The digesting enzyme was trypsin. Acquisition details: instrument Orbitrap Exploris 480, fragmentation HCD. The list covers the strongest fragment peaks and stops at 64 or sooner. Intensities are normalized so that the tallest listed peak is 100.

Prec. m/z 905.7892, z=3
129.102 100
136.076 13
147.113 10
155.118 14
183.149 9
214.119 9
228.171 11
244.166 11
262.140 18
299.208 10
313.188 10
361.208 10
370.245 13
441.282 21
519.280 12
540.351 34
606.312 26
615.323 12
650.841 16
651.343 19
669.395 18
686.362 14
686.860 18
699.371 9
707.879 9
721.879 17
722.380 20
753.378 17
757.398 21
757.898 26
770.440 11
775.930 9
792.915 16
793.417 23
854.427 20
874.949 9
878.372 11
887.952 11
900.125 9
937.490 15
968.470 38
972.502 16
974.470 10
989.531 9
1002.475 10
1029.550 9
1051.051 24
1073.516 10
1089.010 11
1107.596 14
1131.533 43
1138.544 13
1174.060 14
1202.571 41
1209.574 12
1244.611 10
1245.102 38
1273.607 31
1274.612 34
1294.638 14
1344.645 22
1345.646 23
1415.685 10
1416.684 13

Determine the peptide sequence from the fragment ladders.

A precursor at m/z 905.7892 with charge 3+ means a neutral mass of 2714.346 Da.

From a start of water plus a proton (19.018), the y ions read from the C-terminal end:
y1 147.113: +128.095 = K
y2 262.140: +115.027 = D
y3 361.208: +99.068 = V
y5 519.280: +158.072 = possibly A + S, or G + T
y6 606.312: +87.032 = S
y7 753.378: +147.066 = F
y8 854.427: +101.049 = T
y9 968.470: +114.043 = N
y10 1131.533: +163.063 = Y
y11 1202.571: +71.038 = A
y12 1273.607: +71.036 = A
y13 1344.645: +71.038 = A
y14 1415.685: +71.040 = A
Remaining mass between the last y ion and MH+: 1299.67 = unidentified residues

b ions in order from the N-terminus, measured from a proton (1.007):
b2 228.171: +227.164 = possibly K + V
b3 299.208: +71.037 = A
b4 370.245: +71.037 = A
b5 441.282: +71.037 = A
b6 540.351: +99.069 = V
b7 669.395: +129.044 = E
b8 770.440: +101.045 = T
b10 972.502: +202.062 = possibly A + M, or C + V, or D + S

b 972.502 plus y 1415.685 differs from the neutral mass plus two protons by 328.17 = unidentified residues

These singly charged ions give only part of the sequence: {227.164}AAAVET{202.062}{328.17}AAAAYNTFS{158.072}VDK.

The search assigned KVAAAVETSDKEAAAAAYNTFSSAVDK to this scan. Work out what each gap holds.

227.164: KV, 227.163 by calculation
202.062: SD, 202.059 by calculation
328.17: KEA, 328.175 by calculation
158.072: SA, 158.069 by calculation
Whole peptide: calculated 2714.340 Da, measured 2714.346.

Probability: 99%
Annotation: y1-H2O 129.102, immonium Y 136.076, y1 147.113, int. AAA 214.119, b2 228.171, y2 262.140, b3 299.208, int. VAAA 313.188, y3 361.208, b4 370.245, b5 441.282, y5 519.280, b6 540.351, y6 606.312, b12(2+) 615.323, b13(2+) 650.841, b13(2+) 13C 651.343, b7 669.395, b14(2+) 686.362, b14(2+) 13C 686.860, b15(2+) 721.879, b15(2+) 13C 722.380, y7 753.378, b16(2+) 757.398, b16(2+) 13C 757.898, b8 770.440, b17(2+) 792.915, b17(2+) 13C 793.417, y8 854.427, y9 968.470, b10 972.502, y10 1131.533, y11 1202.571, y12 1273.607, y12 13C 1274.612, y13 1344.645, y13 13C 1345.646, y14 1415.685, y14 13C 1416.684